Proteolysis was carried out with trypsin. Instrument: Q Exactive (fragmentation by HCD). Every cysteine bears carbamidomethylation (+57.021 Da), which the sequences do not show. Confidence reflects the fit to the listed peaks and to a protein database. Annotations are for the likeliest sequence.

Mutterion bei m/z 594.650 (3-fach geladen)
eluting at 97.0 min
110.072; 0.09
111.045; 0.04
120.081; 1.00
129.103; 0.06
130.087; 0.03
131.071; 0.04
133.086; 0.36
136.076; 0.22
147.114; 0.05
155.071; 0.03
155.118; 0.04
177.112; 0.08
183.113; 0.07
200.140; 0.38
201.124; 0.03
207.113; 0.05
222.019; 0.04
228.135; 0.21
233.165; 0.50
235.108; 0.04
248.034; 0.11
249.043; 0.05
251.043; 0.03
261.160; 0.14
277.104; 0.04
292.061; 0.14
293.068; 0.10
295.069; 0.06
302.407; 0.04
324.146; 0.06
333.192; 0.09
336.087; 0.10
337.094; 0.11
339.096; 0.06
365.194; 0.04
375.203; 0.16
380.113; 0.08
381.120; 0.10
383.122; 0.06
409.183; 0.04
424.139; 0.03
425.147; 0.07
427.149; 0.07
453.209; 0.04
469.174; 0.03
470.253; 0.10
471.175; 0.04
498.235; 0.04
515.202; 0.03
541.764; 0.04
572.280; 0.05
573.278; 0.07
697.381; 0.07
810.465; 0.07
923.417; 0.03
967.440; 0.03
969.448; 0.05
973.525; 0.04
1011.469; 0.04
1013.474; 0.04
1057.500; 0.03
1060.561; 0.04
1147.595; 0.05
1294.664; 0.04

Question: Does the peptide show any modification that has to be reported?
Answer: No, none.

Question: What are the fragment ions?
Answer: 147.114 -> y1; 333.192 -> y2; 470.253 -> y3; 697.381 -> y5; 810.465 -> y6; 973.525 -> y7; 1060.561 -> y8; 1147.595 -> y9; 1294.664 -> y10; 261.160 -> b2; 375.203 -> b3; 129.103 -> y1-H2O; 130.087 -> y1-NH3; 233.165 -> a2; 200.140 -> int LN-CO; 207.113 -> int FS-CO; 228.135 -> int LN; 235.108 -> int FS; 324.146 -> int HW; 365.194 -> int NLH; 110.072 -> imm H; 120.081 -> imm F; 136.076 -> imm Y

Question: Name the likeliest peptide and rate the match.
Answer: FLNIFSSYLNLHWK 0.99